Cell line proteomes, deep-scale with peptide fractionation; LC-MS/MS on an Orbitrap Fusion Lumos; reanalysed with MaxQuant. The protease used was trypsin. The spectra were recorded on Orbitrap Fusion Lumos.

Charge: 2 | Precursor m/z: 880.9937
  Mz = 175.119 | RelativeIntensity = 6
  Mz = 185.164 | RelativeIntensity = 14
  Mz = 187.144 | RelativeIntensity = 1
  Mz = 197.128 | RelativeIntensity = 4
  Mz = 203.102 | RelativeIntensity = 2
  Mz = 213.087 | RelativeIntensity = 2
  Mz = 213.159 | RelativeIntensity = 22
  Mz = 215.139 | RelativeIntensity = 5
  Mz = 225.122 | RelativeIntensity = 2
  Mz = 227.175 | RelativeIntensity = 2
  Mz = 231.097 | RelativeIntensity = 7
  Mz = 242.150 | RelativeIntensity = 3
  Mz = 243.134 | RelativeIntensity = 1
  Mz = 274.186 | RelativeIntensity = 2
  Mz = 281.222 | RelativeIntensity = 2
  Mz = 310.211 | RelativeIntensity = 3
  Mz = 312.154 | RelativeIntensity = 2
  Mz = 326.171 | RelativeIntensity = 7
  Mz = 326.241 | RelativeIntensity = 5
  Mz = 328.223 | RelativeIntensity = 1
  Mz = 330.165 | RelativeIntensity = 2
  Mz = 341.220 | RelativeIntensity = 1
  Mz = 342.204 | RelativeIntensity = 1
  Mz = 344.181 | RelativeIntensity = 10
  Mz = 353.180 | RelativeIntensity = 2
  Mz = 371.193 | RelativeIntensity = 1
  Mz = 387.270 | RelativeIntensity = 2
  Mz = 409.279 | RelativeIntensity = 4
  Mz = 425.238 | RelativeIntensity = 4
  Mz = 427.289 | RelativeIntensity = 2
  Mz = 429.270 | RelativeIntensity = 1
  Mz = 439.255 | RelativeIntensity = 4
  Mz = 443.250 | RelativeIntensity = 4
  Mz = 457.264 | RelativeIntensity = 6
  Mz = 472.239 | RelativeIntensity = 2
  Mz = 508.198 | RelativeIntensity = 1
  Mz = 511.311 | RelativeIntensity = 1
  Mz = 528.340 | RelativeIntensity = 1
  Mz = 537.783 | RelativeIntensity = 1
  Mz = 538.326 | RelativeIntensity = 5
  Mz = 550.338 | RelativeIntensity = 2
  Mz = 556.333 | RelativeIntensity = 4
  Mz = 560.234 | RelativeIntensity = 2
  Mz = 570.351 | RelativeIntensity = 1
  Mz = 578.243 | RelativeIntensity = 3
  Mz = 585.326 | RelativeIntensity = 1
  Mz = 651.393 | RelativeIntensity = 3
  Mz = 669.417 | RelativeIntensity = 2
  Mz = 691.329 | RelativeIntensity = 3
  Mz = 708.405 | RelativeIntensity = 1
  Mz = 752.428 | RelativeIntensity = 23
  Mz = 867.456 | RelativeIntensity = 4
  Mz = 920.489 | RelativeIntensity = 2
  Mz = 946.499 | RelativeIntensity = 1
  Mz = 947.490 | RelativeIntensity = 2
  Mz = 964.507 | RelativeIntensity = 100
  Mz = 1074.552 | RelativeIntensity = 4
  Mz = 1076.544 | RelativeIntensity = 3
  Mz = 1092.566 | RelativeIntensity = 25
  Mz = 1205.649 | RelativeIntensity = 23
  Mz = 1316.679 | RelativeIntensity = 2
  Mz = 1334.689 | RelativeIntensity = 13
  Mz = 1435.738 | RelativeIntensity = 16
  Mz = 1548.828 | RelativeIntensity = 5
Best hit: VLLTELQPDTTYIVR (99%)
Mods: none
Formula: C80H133N19O25
Mass error: +0.5 ppm
Bonds covered: 12 of 14
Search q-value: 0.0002
Precursor neutral mass: 1759.973 Da
Order not shown by the fragments: V1-L2
Peaks accounted for: 175.119 (y1), 185.164 (a2), 187.144 (int. LT-CO), 197.128 (int. LT-H2O), 203.102 (int. TT), 213.087 (int. PD), 213.159 (b2), 215.139 (int. LT), 225.122 (int. EL-H2O), 227.175 (int. LL), 231.097 (int. TE), 242.150 (int. LQ), 243.134 (int. EL), 274.186 (y2), 310.211 (int. LLT-H2O), 326.171 (int. LTE-H2O), 326.241 (b3), 328.223 (int. LLT), 344.181 (int. LTE), 353.180 (int. ELQ-H2O), 371.193 (int. ELQ), 387.270 (y3), 409.279 (b4-H2O), 427.289 (b4), 457.264 (int. LLTE), 472.239 (int. TELQ), 528.340 (a5), 537.783 (y9-H2O^2), 538.326 (b5-H2O), 550.338 (y4), 556.333 (b5), 578.243 (int. PDTTY), 669.417 (b6), 691.329 (int. PDTTYI), 752.428 (y6), 867.456 (y7), 946.499 (y8-H2O), 947.490 (y8-NH3), 964.507 (y8), 1074.552 (y9-H2O), 1092.566 (y9), 1205.649 (y10), 1316.679 (y11-H2O), 1334.689 (y11), 1435.738 (y12), 1548.828 (y13)